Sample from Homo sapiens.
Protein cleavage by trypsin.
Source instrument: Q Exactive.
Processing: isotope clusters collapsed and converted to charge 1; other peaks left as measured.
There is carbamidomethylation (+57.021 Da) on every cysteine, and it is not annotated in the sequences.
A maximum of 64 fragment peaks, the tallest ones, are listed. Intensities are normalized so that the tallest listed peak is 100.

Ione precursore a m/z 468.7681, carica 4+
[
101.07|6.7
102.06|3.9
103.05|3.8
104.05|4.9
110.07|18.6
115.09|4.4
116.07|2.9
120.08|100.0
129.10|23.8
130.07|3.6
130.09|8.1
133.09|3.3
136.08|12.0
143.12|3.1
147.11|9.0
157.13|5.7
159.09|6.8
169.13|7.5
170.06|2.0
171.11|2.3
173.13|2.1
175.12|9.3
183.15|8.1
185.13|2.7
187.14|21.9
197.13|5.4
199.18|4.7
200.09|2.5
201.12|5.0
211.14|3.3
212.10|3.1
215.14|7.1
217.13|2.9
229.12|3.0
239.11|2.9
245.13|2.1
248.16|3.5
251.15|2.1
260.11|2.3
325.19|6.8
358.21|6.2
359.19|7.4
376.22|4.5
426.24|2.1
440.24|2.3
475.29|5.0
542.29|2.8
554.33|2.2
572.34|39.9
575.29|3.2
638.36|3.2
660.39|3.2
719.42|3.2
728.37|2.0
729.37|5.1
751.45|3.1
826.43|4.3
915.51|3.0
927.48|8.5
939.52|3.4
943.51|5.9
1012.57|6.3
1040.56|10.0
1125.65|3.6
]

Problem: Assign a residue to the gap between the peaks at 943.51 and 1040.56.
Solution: The spacing comes out at 97.05. That corresponds to proline (P), residue mass 97.05.

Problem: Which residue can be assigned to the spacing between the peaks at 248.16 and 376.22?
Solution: The spacing of 128.06 matches glutamine (Q), whose residue mass is 128.06.

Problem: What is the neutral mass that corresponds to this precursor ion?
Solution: 1871.043 Da, calculated as (m/z − 1.00728) × 4.

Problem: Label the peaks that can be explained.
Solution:
y1 +K: 147.11
y2 +T: 248.16
y3 +Q: 376.22
y4 +V: 475.29
y5 +P: 572.34
b2 +TL: 215.14
b8: 943.51
b9 +P: 1040.56
y1-H2O: 129.10
y1-NH3: 130.09
y2-NH3++: 116.07
y3-H2O: 358.21
y3-NH3: 359.19
y5-H2O: 554.33
b2-H2O: 197.13
a2: 187.14
a9: 1012.57
internal-IP-CO: 183.15
internal-DI-CO: 201.12
internal-IP: 211.14
internal-FP-CO: 217.13
internal-DI: 229.12
internal-FP: 245.13
internal-PVQ: 325.19
internal-PVQT: 426.24
Imm-Q: 101.07
Imm-E: 102.06
Imm-F: 120.08

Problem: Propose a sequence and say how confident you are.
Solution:
1. TLKKDEDIPLFPVQTK (99%)

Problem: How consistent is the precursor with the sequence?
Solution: Compared with the calculated m/z (468.7674), the error amounts to +1.5 ppm.